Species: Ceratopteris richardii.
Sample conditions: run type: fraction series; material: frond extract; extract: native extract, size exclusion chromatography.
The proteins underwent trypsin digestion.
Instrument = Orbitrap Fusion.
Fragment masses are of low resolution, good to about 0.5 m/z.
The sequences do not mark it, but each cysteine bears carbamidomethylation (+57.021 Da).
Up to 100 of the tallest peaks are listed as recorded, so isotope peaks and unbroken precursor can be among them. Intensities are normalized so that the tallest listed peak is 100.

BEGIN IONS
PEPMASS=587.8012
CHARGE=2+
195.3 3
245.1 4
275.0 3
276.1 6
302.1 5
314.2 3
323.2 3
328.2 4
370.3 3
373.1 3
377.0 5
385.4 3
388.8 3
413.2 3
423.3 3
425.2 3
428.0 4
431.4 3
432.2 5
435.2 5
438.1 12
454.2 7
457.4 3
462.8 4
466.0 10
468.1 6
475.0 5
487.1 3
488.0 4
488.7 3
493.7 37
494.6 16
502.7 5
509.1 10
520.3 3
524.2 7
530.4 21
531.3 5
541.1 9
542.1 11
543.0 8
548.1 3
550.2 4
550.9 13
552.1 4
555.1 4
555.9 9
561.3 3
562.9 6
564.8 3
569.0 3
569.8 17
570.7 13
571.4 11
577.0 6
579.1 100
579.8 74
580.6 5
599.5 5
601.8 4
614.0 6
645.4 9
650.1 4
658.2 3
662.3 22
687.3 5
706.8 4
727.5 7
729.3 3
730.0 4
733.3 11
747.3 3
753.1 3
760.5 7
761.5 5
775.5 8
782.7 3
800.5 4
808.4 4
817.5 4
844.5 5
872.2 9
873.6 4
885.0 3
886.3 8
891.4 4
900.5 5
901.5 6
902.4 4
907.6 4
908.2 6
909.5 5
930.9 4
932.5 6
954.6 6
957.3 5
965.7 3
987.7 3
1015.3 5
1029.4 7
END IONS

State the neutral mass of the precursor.
Subtract 1.00728 from the m/z and multiply the result by 2: 1173.588 Da.

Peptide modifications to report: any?
The answer is no.

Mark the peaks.
  645.4 y6+
  760.5 y7+
  466.0 y9++
  245.1 b2+
  302.1 b3+
  658.2 b6+
  886.3 b8+
  530.4 b5+ or y10++
  579.1 p-H2O++
  579.8 p-NH3++

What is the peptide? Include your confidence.
DEGIDKLDAAK
Conf.: very high
Lower-ranked matches: n/a

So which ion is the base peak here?
The signal at m/z 579.1 is annotated p-H2O++: the whole peptide after loss of water.

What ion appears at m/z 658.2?
The ion b6+ accounts for m/z 658.2: the first 6 residues (DEGIDK), charge 1+.